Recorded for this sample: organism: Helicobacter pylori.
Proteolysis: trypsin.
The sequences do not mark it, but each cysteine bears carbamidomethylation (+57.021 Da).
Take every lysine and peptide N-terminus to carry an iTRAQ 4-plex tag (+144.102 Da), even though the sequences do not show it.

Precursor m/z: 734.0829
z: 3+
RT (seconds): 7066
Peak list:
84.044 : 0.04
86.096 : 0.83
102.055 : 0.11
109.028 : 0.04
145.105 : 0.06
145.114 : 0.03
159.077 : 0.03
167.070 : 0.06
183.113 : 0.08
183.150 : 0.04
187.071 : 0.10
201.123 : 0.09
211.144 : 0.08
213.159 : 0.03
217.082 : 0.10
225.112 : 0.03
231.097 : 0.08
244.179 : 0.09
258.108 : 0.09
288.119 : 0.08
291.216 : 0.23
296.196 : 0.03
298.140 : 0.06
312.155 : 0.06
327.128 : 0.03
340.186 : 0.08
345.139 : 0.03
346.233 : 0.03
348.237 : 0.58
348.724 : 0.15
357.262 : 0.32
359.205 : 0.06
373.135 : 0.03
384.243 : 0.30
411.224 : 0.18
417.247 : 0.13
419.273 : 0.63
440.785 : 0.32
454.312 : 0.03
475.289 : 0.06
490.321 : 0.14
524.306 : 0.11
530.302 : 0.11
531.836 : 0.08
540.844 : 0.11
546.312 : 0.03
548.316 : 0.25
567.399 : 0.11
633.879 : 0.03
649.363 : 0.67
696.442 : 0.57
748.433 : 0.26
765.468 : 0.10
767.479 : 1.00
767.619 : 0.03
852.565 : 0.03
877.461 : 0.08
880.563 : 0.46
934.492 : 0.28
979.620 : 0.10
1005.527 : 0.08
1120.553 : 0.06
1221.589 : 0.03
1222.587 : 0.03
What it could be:
1. VLPLEALVTDAGEVTEAGK (confidence 0.99)
Theoretical neutral mass: 2199.2242 Da
Precursor mass error: +1.2 ppm
Explained intensity: 79%
Bond coverage: 17 of 18
Measured neutral mass: 2199.227 Da
Order taken from the database: G12-E13
Fragment assignments:
m/z 84.044: imm. E-H2O
m/z 86.096: imm. L/I
m/z 102.055: imm. E
m/z 159.077: internal-DA-CO
m/z 183.113: internal-VT-H2O
m/z 183.150: internal-LP-CO
m/z 187.071: internal-DA
m/z 201.123: internal-VT
m/z 211.144: internal-LP
m/z 213.159: internal-LV
m/z 217.082: internal-TD
m/z 231.097: internal-TE
m/z 244.179: b1
m/z 258.108: internal-AGE
m/z 288.119: internal-TDA
m/z 291.216: y1
m/z 340.186: internal-PLE
m/z 345.139: internal-TDAG
m/z 348.237: y2
m/z 357.262: b2
m/z 373.135: internal-DAGE
m/z 411.224: internal-PLEA
m/z 419.273: y3
m/z 454.312: b3
m/z 524.306: internal-PLEAL
m/z 530.302: y4-H2O
m/z 548.316: y4
m/z 567.399: b4
m/z 649.363: y5
m/z 696.442: b5
m/z 748.433: y6
m/z 767.479: b6
m/z 852.565: a7
m/z 880.563: b7
m/z 934.492: y8
m/z 979.620: b8
m/z 1005.527: y9
m/z 1120.553: y10